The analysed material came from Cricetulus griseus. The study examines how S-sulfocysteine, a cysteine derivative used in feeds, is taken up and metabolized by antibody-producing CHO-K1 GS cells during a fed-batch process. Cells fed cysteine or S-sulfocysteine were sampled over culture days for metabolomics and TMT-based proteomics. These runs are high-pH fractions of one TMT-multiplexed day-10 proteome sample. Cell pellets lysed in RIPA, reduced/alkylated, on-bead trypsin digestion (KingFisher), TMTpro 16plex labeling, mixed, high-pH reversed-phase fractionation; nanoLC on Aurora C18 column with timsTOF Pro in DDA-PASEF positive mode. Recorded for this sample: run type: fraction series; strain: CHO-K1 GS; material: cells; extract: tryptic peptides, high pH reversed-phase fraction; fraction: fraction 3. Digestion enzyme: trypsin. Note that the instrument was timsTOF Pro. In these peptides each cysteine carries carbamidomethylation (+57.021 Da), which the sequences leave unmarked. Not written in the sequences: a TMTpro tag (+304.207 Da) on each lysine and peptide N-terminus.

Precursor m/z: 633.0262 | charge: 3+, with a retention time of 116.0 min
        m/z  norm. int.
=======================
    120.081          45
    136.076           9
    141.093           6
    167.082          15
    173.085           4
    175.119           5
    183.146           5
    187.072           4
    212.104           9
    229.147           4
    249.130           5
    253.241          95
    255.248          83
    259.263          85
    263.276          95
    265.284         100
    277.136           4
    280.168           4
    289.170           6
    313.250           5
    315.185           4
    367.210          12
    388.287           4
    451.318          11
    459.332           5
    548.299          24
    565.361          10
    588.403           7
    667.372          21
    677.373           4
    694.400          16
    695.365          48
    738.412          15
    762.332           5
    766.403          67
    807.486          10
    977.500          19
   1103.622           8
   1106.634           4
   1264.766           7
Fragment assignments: 451.318 [y1] | 565.361 [y2] | 694.400 [y3] | 807.486 [y4] | 548.299 [b3] | 695.365 [b4] | 766.403 [b5] | 977.500 [b7] | 677.373 [y3-NH3] | 667.372 [a4] | 738.412 [a5] | 120.081 [immonium F]
Match: EGGFAPNILENK (prob. 99%)
Modifications: only the fixed ones
Elemental formula: C73[13C]14H139N17[15N]4O25
Calculated monoisotopic mass: 1896.0602 Da
Neutral mass: 1896.057 Da
Specificity: one end was not made by the enzyme